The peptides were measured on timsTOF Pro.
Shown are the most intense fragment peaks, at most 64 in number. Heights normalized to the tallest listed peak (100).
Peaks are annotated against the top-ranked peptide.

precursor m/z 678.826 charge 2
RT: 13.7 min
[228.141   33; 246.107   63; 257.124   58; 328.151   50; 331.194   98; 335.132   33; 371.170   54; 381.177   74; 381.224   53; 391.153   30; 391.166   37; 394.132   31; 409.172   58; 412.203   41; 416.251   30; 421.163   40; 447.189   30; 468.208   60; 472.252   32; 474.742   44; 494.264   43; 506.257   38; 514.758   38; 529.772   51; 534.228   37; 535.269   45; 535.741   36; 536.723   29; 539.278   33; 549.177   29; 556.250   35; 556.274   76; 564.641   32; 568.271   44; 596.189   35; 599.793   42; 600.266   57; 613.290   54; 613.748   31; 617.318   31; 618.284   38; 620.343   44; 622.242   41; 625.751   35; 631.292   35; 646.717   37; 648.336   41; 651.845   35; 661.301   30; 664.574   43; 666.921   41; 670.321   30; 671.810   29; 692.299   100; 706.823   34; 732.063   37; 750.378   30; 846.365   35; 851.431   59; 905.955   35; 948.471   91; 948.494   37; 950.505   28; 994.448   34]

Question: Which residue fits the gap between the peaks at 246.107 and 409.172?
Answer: The match is tyrosine (Y): gap 163.065, residue mass 163.063.

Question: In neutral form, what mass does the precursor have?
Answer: 1355.637 Da, from (m/z − 1.00728) × 2.

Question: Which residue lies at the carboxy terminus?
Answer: Residue: lysine (K).

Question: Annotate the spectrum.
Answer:
331.194	y_3 +PSK
494.264	y_4 +Y
750.378	y_6 +QQ
851.431	y_7 +T
948.471	y_8 +P
474.742	y_8^2+
556.274	y_9^2+ +Y
599.793	y_10^2+ +S
246.107	b_3 +TGS
409.172	b_4 +Y
391.166	b_4-H2O
846.365	b_8-NH3
381.177	a_4
670.321	prec-NH3^2+
618.284	internal-PTQQY

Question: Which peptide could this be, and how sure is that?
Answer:
  TGSYPTQQYPSK (0.99)

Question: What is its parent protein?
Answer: P24 oleosin (LOC101509783, A0A1S2XJM3, Cicer arietinum), residues 18 to 29.

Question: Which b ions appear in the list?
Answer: b3 and b4.